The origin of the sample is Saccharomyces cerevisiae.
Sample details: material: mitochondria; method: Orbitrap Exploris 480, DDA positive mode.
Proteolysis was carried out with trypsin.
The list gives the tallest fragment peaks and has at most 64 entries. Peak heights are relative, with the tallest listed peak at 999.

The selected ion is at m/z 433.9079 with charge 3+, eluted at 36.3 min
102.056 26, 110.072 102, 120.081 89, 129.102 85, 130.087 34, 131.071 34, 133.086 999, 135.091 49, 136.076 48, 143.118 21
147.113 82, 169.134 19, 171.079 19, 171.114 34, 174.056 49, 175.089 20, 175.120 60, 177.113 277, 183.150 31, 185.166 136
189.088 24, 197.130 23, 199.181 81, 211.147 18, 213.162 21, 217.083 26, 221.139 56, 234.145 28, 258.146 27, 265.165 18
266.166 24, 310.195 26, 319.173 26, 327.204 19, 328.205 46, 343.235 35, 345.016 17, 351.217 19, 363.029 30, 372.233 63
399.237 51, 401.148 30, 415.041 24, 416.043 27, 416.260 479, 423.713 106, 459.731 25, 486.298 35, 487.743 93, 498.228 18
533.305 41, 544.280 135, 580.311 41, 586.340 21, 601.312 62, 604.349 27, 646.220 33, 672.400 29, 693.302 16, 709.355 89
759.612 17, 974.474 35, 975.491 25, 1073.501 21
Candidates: {"IVIDVNDPLSSK": 0.25}
Measured neutral mass: 1298.702 Da
Fragment annotation: 129.102 -> y1-H2O; 130.087 -> y1-NH3; 147.113 -> y1; 185.166 -> a2; 213.162 -> b2; 234.145 -> y2; 487.743 -> y9²⁺; 544.280 -> y10²⁺; 974.474 -> y9